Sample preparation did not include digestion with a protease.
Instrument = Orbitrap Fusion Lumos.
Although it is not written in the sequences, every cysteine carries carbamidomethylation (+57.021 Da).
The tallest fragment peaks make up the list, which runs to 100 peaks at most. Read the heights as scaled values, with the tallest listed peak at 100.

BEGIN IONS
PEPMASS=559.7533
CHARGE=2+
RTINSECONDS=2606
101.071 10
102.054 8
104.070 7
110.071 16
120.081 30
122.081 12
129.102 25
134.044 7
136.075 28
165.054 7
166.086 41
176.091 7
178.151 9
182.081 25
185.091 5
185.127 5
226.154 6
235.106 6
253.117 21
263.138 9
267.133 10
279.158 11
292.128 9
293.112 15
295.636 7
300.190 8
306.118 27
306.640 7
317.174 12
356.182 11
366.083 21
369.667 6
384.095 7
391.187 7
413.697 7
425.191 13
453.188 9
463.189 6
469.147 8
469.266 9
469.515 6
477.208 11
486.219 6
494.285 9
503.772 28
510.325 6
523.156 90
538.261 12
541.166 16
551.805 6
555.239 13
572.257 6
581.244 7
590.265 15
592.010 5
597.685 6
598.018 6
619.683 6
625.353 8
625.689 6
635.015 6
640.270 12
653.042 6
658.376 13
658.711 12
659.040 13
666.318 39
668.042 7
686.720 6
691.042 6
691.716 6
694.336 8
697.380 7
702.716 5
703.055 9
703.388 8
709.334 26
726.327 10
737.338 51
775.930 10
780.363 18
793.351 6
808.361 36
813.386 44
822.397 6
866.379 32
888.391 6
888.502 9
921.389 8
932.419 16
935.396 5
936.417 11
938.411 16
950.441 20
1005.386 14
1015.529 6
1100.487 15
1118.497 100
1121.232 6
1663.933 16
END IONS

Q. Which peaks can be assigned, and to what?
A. y1 at 166.086, y2 at 253.117, y4 at 538.261, y5 at 666.318, y6 at 813.386, y7 at 950.441, b3 at 306.118, b4 at 453.188, b5 at 581.244, b7 at 866.379, b8^2 at 477.208, y2-18 at 235.106, a4 at 425.191, parent at 1118.497, Imm-Q at 101.071, Imm-E at 102.054, Imm-H at 110.071, Imm-F at 120.081

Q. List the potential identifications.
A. [Gln->pyro-Glu]-QGHFQERSF
How sure: 0.99